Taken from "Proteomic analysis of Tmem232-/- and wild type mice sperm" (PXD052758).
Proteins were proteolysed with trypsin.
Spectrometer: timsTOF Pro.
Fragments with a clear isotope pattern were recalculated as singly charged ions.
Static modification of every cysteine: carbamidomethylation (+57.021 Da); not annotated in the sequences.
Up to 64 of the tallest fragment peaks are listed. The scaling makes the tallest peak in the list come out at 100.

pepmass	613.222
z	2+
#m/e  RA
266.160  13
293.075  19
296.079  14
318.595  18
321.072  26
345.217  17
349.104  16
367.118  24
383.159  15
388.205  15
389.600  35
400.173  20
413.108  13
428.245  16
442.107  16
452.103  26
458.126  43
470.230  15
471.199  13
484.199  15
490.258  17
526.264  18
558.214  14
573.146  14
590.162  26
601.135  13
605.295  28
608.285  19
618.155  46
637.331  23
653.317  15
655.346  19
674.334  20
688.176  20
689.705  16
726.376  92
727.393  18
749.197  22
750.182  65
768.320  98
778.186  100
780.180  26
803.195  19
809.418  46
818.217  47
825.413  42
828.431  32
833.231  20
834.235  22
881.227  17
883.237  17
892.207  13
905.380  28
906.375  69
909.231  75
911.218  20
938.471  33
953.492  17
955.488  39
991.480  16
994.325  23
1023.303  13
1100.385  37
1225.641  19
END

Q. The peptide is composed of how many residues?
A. 9 residues.

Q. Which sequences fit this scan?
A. CCHCCMLGK
Certainty: 0.98
Runners-up: nothing close

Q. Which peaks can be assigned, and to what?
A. a(2)+ = 293.075, b(2)+ = 321.072, b(5)++ = 389.600, b(3)+ = 458.126, a(4)+ = 590.162, y(5)+ = 608.285, b(4)+ = 618.155, y(6)+ = 768.320, b(5)+ = 778.186, y(7)+ = 905.380, b(6)+ = 909.231